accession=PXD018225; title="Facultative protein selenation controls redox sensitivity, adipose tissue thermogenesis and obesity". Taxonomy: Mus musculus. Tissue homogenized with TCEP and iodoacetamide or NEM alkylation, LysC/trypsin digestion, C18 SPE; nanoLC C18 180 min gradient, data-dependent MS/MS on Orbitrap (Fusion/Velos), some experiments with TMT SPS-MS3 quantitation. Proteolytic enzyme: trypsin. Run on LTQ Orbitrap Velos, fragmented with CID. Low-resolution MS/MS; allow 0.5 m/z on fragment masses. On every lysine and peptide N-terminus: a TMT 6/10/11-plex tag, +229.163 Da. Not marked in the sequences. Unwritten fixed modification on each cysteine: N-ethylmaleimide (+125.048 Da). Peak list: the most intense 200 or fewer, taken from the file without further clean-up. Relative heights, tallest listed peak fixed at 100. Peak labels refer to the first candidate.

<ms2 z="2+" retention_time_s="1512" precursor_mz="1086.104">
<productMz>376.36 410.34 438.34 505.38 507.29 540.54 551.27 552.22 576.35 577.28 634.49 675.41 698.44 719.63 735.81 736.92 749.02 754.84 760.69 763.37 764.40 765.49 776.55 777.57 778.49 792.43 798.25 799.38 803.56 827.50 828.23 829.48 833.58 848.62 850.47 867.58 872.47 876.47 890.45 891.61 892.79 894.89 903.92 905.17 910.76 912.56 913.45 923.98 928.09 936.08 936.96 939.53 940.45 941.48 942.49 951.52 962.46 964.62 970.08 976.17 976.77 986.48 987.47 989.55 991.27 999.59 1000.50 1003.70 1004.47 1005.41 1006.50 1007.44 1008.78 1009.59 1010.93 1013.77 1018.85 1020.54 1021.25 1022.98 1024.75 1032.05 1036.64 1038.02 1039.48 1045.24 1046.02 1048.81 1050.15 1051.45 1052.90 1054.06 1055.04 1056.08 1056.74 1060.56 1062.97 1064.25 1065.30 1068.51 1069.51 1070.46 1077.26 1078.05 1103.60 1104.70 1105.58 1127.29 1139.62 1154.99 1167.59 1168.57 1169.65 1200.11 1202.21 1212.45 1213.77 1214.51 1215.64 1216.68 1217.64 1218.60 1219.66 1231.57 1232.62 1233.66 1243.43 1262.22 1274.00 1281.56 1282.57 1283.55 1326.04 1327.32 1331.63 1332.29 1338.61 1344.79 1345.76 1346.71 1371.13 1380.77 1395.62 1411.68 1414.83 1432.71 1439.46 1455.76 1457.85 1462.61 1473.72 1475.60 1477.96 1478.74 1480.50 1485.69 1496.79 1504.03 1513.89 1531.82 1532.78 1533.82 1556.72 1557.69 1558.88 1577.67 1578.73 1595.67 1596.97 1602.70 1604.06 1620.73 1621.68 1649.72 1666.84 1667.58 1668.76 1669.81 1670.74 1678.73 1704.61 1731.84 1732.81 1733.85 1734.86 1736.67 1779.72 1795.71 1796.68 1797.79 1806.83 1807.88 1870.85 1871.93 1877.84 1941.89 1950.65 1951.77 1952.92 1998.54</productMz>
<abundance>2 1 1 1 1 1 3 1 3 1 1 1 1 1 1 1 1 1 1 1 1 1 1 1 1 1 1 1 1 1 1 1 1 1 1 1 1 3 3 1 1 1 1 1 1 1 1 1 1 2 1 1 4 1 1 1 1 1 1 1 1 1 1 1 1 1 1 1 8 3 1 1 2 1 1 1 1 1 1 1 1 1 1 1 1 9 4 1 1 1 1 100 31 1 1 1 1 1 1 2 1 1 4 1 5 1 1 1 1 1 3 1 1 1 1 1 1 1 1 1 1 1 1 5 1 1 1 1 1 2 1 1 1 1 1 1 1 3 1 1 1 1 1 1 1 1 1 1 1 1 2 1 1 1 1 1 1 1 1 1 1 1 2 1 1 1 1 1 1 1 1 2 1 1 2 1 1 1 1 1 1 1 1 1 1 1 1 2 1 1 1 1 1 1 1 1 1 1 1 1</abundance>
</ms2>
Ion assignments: [(376.36, "y1"), (551.27, "b3"), (552.22, "b3 iso1"), (576.35, "y3"), (577.28, "y3 iso1"), (890.45, "y7"), (891.61, "y7 iso1"), (936.08, "y15²⁺"), (940.45, "b6"), (941.48, "b6 iso1"), (1004.47, "y8"), (1005.41, "y8 iso1"), (1077.26, "parent-H2O²⁺"), (1103.60, "y9"), (1104.70, "y9 iso1"), (1167.59, "b8"), (1168.57, "b8 iso1"), (1231.57, "y10"), (1232.62, "y10 iso1"), (1344.79, "y11"), (1345.76, "y11 iso1")]
Interpretation: AHLM[Oxidation]EIQVNGGTVAEK
Match confidence: confident, 99%
Modifications: oxidation on M4
Intensity explained: 18%
Backbone bonds with an ion: 9 of 15
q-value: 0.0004
Protein: Large ribosomal subunit protein uL3 (Rpl3, P27659)
Taxon: Mus musculus
Order not shown by the fragments: H2-L3, M4-E5, G10-V13, A14-E15